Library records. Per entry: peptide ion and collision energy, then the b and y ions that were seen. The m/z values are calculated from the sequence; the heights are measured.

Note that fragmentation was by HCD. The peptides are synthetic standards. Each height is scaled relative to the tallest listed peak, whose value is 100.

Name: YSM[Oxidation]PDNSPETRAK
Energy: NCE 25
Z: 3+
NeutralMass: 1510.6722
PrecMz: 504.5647
mz: [251.103, 351.201, 394.717, 398.138, 451.738, 475.299, 509.252, 557.778, 604.341, 610.218, 631.296, 674.812, 701.394, 724.261, 788.426, 811.293, 902.469, 1114.549]
intensity: [10.0, 14.0, 3.0, 8.0, 4.0, 4.0, 2.0, 100.0, 3.0, 1.0, 42.0, 41.0, 17.0, 4.0, 2.0, 2.0, 2.0, 2.0]
annotation: ["b2", "y6++", "y7++", "b3", "y8++", "y4", "y9++", "y10++", "y5", "b5", "y11++", "y12++", "y6", "b6", "y7", "b7", "y8", "y10"]

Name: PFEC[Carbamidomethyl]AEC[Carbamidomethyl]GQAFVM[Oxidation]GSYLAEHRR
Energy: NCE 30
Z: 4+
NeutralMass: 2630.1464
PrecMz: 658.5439
mz: [175.119, 245.128, 374.171, 445.559, 468.279, 494.582, 516.273, 534.202, 544.783, 605.239, 618.301, 667.835, 734.281, 741.370, 776.888, 840.917, 869.428, 894.312, 949.443, 1079.392, 1150.429]
intensity: [13.0, 8.0, 18.0, 11.0, 9.0, 11.0, 3.0, 20.0, 31.0, 30.0, 68.0, 73.0, 34.0, 100.0, 94.0, 14.0, 25.0, 14.0, 12.0, 11.0, 11.0]
annotation: ["y1", "b2", "b3", "y11+++", "y3", "y12+++", "y8++", "b4", "y9++", "b5", "y10++", "y11++", "b6", "y12++", "y13++", "y14++", "y15++", "b7", "y16++", "b9", "b10"]

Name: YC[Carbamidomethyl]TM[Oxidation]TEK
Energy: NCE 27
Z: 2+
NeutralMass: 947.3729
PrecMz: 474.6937
mz: [147.113, 324.101, 377.203, 393.162, 524.238, 625.286, 785.317]
intensity: [10.0, 28.0, 7.0, 13.0, 6.0, 100.0, 62.0]
annotation: ["y1", "b2", "y3", "y6++", "y4", "y5", "y6"]

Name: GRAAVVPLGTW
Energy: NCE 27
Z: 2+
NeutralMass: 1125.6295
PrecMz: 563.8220
mz: [205.097, 306.145, 326.200, 363.166, 382.742, 411.253, 455.272, 461.777, 476.250, 554.341, 573.303, 651.394, 672.372, 764.478, 821.499, 922.547]
intensity: [49.0, 20.0, 12.0, 6.0, 3.0, 9.0, 14.0, 9.0, 1.0, 100.0, 46.0, 1.0, 6.0, 45.0, 37.0, 60.0]
annotation: ["y1", "y2", "b7++", "y3", "b8++", "b9++", "b5", "b10++", "y4", "b6", "y5", "b7", "y6", "b8", "b9", "b10"]

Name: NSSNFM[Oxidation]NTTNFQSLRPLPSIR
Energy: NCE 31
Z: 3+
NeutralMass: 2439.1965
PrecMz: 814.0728
mz: [175.119, 202.082, 288.203, 289.114, 403.157, 419.767, 472.288, 519.825, 550.226, 583.854, 657.388, 682.425, 714.410, 764.933, 815.457, 872.479, 945.996, 1019.531, 1076.552, 1120.068, 1163.584]
intensity: [20.0, 37.0, 2.0, 6.0, 4.0, 3.0, 6.0, 11.0, 8.0, 10.0, 16.0, 14.0, 23.0, 54.0, 49.0, 100.0, 43.0, 22.0, 12.0, 8.0, 2.0]
annotation: ["y1", "b2", "y2", "b3", "b4", "y7++", "y4", "y9++", "b5", "y10++", "y11++", "y6", "y12++", "y13++", "y14++", "y15++", "y16++", "y17++", "y18++", "y19++", "y20++"]

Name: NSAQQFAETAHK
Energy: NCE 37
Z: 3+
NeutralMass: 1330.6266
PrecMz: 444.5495
mz: [147.113, 202.082, 228.632, 273.119, 284.172, 328.672, 355.209, 401.178, 402.206, 456.257, 529.237, 585.299, 656.336, 676.305, 803.405, 931.463]
intensity: [35.0, 49.0, 5.0, 27.0, 100.0, 7.0, 36.0, 21.0, 8.0, 67.0, 19.0, 71.0, 89.0, 3.0, 42.0, 11.0]
annotation: ["y1", "b2", "y4++", "b3", "y2", "y6++", "y3", "b4", "y7++", "y4", "b5", "y5", "y6", "b6", "y7", "y8"]

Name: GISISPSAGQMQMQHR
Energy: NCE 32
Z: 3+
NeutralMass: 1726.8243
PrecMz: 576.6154
mz: [171.113, 175.119, 258.145, 312.178, 415.692, 440.236, 458.261, 479.721, 508.232, 543.750, 571.277, 587.266, 635.793, 679.309, 699.336, 735.851, 779.367, 830.376, 958.435, 1015.456, 1086.493, 1173.525, 1270.578, 1357.610]
intensity: [22.0, 13.0, 17.0, 11.0, 2.0, 12.0, 3.0, 2.0, 9.0, 14.0, 17.0, 17.0, 100.0, 64.0, 20.0, 3.0, 12.0, 24.0, 8.0, 31.0, 14.0, 17.0, 11.0, 5.0]
annotation: ["b2", "y1", "b3", "y2", "y6++", "y3", "b5", "y7++", "y8++", "y9++", "y4", "y10++", "y11++", "y12++", "y5", "y13++", "y14++", "y6", "y7", "y8", "y9", "y10", "y11", "y12"]

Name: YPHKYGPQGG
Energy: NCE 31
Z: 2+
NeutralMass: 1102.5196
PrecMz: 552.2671
mz: [133.061, 261.119, 358.172, 398.182, 415.194, 422.209, 470.735, 486.240, 514.751, 578.257, 689.341, 706.352, 843.411, 940.464]
intensity: [2.0, 9.0, 4.0, 4.0, 3.0, 100.0, 50.0, 4.0, 1.0, 4.0, 1.0, 7.0, 11.0, 2.0]
annotation: ["y2", "y3", "y4", "b3", "y5", "y8++", "y9++", "b8++", "b9++", "y6", "b5", "y7", "y8", "y9"]

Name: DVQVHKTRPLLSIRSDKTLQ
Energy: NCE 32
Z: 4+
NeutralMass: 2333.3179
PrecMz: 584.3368
mz: [147.076, 215.103, 260.160, 343.161, 442.230, 482.770, 543.321, 580.835, 586.019, 616.015, 631.706, 658.713, 664.729, 685.904, 692.396, 707.415, 730.090]
intensity: [81.8, 31.8, 13.6, 36.4, 4.5, 13.6, 13.6, 18.2, 27.3, 9.1, 90.9, 18.2, 90.9, 13.6, 13.6, 100.0, 45.5]
annotation: ["y1", "b2", "y2", "b3", "b4", "b8++", "y14+++", "y10++", "y15+++", "b16+++", "y16+++", "b17+++", "y17+++", "y12++", "b18+++", "y18+++", "b19+++"]

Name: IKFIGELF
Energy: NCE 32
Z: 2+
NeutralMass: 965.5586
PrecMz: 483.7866
mz: [166.086, 242.186, 279.170, 344.705, 389.255, 502.339, 559.360, 688.403, 801.487, 853.482]
intensity: [100.0, 10.0, 23.0, 2.0, 14.0, 7.0, 2.0, 37.0, 10.0, 12.0]
annotation: ["y1", "b2", "y2", "b6++", "b3", "b4", "b5", "b6", "b7", "y7"]

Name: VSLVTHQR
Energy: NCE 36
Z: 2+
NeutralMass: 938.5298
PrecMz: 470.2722
mz: [175.119, 187.108, 271.146, 300.192, 303.178, 320.680, 377.222, 420.738, 440.236, 541.284, 640.353, 753.437, 840.469]
intensity: [23.0, 20.0, 12.0, 5.0, 17.0, 12.0, 5.0, 9.0, 28.0, 100.0, 84.0, 39.0, 53.0]
annotation: ["y1", "b2", "y4++", "b3", "y2", "y5++", "y6++", "y7++", "y3", "y4", "y5", "y6", "y7"]

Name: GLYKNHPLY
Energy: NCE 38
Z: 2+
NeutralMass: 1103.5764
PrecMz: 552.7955
mz: [171.113, 182.081, 295.165, 357.190, 386.211, 392.218, 405.716, 462.259, 467.743, 529.277, 576.314, 643.320, 713.373, 771.415, 934.478]
intensity: [11.0, 19.0, 19.0, 17.0, 3.0, 35.0, 5.0, 6.0, 6.0, 5.0, 13.0, 9.0, 100.0, 20.0, 22.0]
annotation: ["b2", "y1", "y2", "b6++", "y6++", "y3", "b7++", "b8++", "y7++", "y4", "b5", "y5", "b6", "y6", "y7"]